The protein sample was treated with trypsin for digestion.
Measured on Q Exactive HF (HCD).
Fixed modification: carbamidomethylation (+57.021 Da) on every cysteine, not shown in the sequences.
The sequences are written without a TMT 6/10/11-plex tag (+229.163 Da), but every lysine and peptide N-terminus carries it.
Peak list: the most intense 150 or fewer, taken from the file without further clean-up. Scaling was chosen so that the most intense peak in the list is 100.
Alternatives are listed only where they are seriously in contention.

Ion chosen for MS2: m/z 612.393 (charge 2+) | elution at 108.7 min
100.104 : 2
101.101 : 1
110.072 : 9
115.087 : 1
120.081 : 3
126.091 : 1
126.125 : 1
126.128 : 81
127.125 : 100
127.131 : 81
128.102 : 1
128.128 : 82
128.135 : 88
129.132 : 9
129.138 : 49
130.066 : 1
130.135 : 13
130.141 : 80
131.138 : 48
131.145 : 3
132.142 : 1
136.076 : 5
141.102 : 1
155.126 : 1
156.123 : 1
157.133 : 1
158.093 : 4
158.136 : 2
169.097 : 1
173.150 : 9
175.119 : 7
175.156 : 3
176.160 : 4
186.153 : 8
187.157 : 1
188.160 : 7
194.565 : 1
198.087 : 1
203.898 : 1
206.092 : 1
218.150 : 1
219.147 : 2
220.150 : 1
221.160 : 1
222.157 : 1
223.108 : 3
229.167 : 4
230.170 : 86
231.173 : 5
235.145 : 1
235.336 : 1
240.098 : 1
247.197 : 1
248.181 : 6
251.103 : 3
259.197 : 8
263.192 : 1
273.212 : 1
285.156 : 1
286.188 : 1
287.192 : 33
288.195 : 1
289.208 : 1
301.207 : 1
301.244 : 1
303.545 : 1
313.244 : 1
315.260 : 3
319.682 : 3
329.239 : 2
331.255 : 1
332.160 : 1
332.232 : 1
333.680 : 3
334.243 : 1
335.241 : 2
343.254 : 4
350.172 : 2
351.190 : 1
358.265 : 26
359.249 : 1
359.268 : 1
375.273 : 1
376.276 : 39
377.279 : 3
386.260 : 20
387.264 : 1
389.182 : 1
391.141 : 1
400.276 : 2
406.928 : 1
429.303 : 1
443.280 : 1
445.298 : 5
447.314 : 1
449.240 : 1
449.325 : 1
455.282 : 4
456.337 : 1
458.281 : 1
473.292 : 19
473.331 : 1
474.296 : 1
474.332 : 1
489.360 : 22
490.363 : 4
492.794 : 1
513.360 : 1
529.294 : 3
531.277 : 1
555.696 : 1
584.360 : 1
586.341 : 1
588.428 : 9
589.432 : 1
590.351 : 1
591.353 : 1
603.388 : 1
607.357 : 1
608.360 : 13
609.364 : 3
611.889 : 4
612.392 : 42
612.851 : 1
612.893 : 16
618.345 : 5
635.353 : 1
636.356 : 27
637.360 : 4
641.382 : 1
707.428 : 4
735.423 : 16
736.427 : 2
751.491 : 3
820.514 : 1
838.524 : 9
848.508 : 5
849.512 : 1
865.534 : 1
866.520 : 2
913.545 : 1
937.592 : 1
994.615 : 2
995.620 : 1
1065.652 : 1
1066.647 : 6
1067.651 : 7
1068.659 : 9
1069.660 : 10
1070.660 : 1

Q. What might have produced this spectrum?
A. GVSYVLK 0.99

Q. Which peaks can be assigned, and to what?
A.
- y1, 376.276
- y2, 489.360
- y3, 588.428
- y4, 751.491
- y5, 838.524
- y6, 937.592
- b1, 287.192
- b2, 386.260
- b3, 473.292
- b4, 636.356
- b5, 735.423
- b6, 848.508
- y1-17, 359.249
- y5-18, 820.514
- b3-18, 455.282
- b4-18, 618.345
- a1, 259.197
- a2, 358.265
- a3, 445.298
- a4, 608.360
- a5, 707.428
- precursor-18^2, 603.388
- precursor^2, 612.392
- internal SY-28, 223.108
- internal SY, 251.103
- internal VSY-18, 332.160
- internal VSY, 350.172
- internal VSYV, 449.240
- imm. Y, 136.076
- tag ion, 230.170
- reporter, 126.125
- reporter, 126.128
- reporter, 127.125
- reporter, 127.131
- reporter, 128.128
- reporter, 128.135
- reporter, 129.132
- reporter, 129.138
- reporter, 130.135
- reporter, 130.141
- reporter, 131.138
- reporter, 131.145
- reporter M+1, 132.142
- tag ion M+1, 231.173
- b1 M+1, 288.195
- a2 M+1, 359.268
- y1 M+1, 377.279
- b2 M+1, 387.264
- b3 M+1, 474.296
- y2 M+1, 490.363
- y3 M+1, 589.432
- a4 M+1, 609.364
- precursor^2 M+1, 612.893
- b4 M+1, 637.360
- b5 M+1, 736.427
- b6 M+1, 849.512

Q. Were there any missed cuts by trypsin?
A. No missed sites.